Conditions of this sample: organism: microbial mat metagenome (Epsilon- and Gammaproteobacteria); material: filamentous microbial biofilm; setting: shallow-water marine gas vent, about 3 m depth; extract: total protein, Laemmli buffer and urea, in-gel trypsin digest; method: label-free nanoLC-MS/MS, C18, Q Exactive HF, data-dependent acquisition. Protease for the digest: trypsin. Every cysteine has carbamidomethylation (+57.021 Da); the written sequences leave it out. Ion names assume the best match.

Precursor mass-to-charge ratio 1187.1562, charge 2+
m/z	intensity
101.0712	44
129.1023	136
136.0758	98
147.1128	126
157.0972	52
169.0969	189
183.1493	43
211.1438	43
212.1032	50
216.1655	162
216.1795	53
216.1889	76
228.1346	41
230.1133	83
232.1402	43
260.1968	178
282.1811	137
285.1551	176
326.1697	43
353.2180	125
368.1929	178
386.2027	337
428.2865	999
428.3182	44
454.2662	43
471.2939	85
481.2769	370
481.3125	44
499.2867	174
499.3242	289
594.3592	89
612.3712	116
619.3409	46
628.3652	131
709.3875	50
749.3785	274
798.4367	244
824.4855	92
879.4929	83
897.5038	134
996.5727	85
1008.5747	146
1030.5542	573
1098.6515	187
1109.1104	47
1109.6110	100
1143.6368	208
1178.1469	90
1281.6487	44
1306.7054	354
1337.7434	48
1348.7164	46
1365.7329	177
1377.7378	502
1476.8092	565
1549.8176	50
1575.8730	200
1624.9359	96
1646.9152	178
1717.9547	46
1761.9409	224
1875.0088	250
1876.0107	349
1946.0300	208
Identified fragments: no assignments
Proposed peptides: unknown
Neutral mass: 2372.298 Da